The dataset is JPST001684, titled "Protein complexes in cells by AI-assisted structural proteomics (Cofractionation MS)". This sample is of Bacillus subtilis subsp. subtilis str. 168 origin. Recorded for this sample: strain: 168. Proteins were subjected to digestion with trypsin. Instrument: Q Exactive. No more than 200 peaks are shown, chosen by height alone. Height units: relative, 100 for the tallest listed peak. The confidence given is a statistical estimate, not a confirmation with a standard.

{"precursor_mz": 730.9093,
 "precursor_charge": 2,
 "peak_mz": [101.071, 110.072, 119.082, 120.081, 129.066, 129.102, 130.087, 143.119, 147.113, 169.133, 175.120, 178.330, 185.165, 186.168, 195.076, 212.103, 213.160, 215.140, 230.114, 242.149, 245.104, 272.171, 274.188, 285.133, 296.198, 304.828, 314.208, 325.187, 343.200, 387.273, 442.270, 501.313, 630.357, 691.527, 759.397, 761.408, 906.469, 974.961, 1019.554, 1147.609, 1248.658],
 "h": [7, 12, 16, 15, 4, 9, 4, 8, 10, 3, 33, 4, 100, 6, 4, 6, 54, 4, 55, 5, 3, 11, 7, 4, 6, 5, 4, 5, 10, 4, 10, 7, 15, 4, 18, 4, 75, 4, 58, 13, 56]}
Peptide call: VITQLFEENLVR [very strong, 99%]
Molecular formula: C66H109N17O20 | Share of listed intensity explained: 84% | Backbone bonds with an ion: 10 of 11 | Protein's organism: Bacillus subtilis | Precursor neutral mass: 1459.804 Da | Residues the ladder does not order: V1-I2
Peak assignments:
  101.071 Imm-Q
  120.081 Imm-F
  175.120 y(1)
  185.165 a(2)
  186.168 a(2) iso1
  212.103 TQ-H2O internal
  213.160 b(2)
  215.140 IT internal
  230.114 TQ internal
  242.149 QL internal
  274.188 y(2)
  296.198 b(3)-H2O
  314.208 b(3)
  325.187 ITQ-H2O internal
  343.200 ITQ internal
  387.273 y(3)
  442.270 b(4)
  501.313 y(4)
  630.357 y(5)
  759.397 y(6)
  906.469 y(7)
  1019.554 y(8)
  1147.609 y(9)
  1248.658 y(10)